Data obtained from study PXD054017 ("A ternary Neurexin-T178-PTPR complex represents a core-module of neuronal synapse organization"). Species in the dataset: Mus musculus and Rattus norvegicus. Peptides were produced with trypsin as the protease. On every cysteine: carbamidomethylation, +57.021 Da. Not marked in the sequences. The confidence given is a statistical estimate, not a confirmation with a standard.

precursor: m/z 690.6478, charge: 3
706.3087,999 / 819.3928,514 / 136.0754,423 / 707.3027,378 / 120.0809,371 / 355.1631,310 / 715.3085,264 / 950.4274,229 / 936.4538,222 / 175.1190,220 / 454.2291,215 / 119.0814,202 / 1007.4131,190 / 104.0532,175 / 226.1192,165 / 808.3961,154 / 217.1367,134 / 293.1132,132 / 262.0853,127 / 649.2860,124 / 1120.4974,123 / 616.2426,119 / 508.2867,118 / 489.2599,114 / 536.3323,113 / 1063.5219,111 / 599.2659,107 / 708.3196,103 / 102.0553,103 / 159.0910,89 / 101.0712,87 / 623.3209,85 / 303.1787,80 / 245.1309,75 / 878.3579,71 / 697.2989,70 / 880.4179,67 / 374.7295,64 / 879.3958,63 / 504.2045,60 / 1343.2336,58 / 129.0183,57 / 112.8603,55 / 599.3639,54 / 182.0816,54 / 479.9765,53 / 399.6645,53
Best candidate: TCPQEVYELMLGCWQR (confidence 0.99)
Modified residues: only the fixed ones | Elemental formula: C89H136N24O27S3 | Bonds covered: 11 of 15 | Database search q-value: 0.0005 | Observed mass: 2068.922 Da | Residues the ladder does not order: T1-C2, P3-E5, Y7-E8
Fragment assignments:
101.0712,immonium Q
102.0553,immonium E
104.0532,immonium M
136.0754,immonium Y
159.0910,immonium W
175.1190,y1
226.1192,int(PQ)
245.1309,y3++
262.0853,b2
293.1132,int(YE)
303.1787,y2
355.1631,int(PQE)
454.2291,int(PQEV)
489.2599,y3
616.2426,b5
649.2860,y4
697.2989,b6-H2O
706.3087,y5
715.3085,b6
819.3928,y6
950.4274,y7
1007.4131,b8
1063.5219,y8
1120.4974,b9